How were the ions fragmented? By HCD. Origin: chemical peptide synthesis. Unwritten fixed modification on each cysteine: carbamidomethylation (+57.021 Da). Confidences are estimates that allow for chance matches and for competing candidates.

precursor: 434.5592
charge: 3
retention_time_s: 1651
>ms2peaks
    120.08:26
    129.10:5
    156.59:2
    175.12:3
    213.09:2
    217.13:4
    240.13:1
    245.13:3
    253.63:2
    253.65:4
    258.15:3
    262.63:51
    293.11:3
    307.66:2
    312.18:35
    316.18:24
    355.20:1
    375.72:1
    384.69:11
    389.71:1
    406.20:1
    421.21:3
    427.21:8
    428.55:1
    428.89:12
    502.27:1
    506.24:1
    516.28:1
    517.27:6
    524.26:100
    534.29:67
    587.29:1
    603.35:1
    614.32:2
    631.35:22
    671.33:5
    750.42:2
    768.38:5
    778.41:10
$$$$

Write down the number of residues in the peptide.
Residue count: 10.

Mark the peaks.
175.12 y(1) +R, 312.18 y(2) +H, 156.59 y(2)²⁺, 427.21 y(3) +D, 524.26 y(4) +P, 262.63 y(4)²⁺, 671.33 y(5) +F, 768.38 y(6) +P, 384.69 y(6)²⁺, 587.29 y(9)²⁺ +EYI, 258.15 b(2) +KE, 421.21 b(3) +Y, 534.29 b(4) +I, 631.35 b(5) +P, 316.18 b(5)²⁺, 778.41 b(6) +F, 389.71 b(6)²⁺, 506.24 y(4)-H2O, 253.63 y(4)-H2O²⁺, 240.13 b(2)-H2O, 516.28 b(4)-H2O, 517.27 b(4)-NH3, 614.32 b(5)-NH3, 307.66 b(5)-NH3²⁺, 603.35 a(5), 750.42 a(6), 428.55 p-H2O³⁺, 428.89 p-NH3³⁺, 213.09 internal PD, 217.13 internal PF-CO, 245.13 internal PF, 293.11 internal EY, 406.20 internal EYI, 120.08 immonium F

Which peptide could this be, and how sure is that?
- KEYIPFPDHR, probability 99%

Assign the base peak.
The ion y(4) accounts for m/z 524.26: the last 4 residues (PDHR), charge 1+.

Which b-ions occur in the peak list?
b2, b3, b4, b5 and b6.

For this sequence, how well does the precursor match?
Computed m/z 434.5594, giving -0.5 ppm error.

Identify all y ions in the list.
y1, y2, y3, y4, y5, y6 and y9.